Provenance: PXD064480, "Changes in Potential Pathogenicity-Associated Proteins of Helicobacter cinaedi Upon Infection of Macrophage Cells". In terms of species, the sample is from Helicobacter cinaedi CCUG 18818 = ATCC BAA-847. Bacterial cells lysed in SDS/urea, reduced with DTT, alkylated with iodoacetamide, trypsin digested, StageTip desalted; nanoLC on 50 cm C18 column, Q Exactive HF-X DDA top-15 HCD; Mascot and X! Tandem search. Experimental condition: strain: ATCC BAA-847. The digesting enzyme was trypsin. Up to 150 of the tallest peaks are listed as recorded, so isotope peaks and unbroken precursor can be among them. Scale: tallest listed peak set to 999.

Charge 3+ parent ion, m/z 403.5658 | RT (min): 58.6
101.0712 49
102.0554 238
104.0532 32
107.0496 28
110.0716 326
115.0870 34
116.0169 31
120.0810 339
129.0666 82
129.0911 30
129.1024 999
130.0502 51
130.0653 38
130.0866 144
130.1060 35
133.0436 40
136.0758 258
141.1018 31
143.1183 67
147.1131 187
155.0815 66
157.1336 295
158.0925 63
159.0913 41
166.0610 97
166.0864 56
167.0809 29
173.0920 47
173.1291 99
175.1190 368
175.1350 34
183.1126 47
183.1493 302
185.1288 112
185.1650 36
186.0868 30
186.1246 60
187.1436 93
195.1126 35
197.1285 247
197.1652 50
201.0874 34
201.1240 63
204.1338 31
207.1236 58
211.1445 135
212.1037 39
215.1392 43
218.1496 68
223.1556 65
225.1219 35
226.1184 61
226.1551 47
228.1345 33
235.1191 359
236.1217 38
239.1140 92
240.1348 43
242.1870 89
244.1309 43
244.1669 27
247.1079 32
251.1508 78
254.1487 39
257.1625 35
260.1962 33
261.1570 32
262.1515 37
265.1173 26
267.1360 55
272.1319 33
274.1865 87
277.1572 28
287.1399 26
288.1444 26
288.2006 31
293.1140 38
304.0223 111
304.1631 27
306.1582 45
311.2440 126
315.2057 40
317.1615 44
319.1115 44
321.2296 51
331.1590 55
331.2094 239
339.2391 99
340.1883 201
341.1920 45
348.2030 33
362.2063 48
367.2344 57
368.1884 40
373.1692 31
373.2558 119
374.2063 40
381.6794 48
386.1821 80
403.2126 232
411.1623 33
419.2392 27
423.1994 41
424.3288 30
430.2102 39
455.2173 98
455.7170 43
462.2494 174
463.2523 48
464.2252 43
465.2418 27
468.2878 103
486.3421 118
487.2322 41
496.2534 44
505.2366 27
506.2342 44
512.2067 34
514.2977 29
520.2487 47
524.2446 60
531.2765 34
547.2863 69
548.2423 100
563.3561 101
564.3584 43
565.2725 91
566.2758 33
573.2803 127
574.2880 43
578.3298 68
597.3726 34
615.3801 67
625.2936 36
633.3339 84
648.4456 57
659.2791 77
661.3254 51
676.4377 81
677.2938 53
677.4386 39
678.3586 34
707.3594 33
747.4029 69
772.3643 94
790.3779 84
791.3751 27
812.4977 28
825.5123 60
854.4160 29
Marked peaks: 175.1190 y1, 274.1865 y2, 331.2094 y3, 462.2494 y4, 854.4160 y7, 242.1870 b2, 158.0925 y1-NH3, 257.1625 y2-NH3, 573.2803 y5-NH3, 101.0712 imm Q, 104.0532 imm M, 136.0758 imm Y, 463.2523 y4 13C, 574.2880 y5-NH3 13C
ID: IKLYTQMGVR [probable]
Molecular formula: C54H93N15O14S
Mass error: +0.7 ppm
Bond coverage: 6 of 9